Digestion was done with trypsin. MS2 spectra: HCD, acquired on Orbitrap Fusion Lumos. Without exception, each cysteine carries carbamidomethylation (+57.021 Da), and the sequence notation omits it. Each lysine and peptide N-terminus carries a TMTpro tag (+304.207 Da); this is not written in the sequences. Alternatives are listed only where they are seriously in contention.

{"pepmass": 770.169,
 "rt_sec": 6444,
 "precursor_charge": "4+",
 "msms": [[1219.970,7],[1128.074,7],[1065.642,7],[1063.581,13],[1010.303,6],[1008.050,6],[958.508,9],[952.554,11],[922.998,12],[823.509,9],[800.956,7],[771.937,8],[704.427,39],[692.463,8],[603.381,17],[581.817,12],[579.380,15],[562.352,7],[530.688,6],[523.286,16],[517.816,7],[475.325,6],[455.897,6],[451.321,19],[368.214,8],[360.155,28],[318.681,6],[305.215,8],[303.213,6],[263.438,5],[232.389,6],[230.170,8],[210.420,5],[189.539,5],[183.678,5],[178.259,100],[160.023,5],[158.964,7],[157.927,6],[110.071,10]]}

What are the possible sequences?
1. LGQTPFDVADEGLVEHLEMLQK	0.99

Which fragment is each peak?
  110.071 H immonium
  305.215 whole tag
  360.155 int PFD
  451.321 y_1
  475.325 b_2
  562.352 y_2-NH3
  579.380 y_2
  603.381 b_3
  692.463 y_3
  704.427 b_4
  800.956 y_11++
  823.509 y_4
  922.998 y_13++
  952.554 y_5
  958.508 y_14++
  1008.050 y_15++
  1063.581 b_7
  1065.642 y_6
  1128.074 b_18++

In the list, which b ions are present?
b2, b3, b4, b7 and b18.